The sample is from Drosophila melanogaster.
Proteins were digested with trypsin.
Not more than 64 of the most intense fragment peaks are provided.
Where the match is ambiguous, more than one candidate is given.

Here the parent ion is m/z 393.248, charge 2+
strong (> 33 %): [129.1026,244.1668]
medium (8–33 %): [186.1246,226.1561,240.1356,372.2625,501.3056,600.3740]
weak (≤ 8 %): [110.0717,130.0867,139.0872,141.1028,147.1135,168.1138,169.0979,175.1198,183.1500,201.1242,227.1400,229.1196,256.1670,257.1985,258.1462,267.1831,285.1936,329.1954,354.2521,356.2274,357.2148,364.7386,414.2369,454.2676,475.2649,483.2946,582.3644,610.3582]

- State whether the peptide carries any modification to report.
  No reportable modification.

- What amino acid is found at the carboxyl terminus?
  K = lysine.

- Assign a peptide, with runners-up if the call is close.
  1. GKVEKPK [confident]

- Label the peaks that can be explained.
  129.1026 [y1-H2O]; 130.0867 [y1-NH3]; 147.1135 [y1]; 168.1138 [b2-H2O]; 169.0979 [b2-NH3]; 186.1246 [b2]; 201.1242 [int(VE-CO)]; 226.1561 [y2-H2O]; 227.1400 [y2-NH3]; 229.1196 [int(VE)]; 240.1356 [int(EK-H2O)]; 244.1668 [y2]; 257.1985 [a3]; 258.1462 [int(EK)]; 267.1831 [b3-H2O]; 285.1936 [b3]; 354.2521 [y3-H2O]; 356.2274 [y6-NH3++]; 357.2148 [int(KVE)]; 364.7386 [y6++]; 372.2625 [y3]; 414.2369 [b4]; 454.2676 [int(VEKP)]; 483.2946 [y4-H2O]; 501.3056 [y4]; 582.3644 [y5-H2O]; 600.3740 [y5]

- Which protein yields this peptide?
  Large ribosomal subunit protein eL22 (RpL22, P50887), residues 33 to 39.

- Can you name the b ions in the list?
  b2, b3 and b4.

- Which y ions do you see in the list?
  y1, y2, y3, y4, y5 and y6.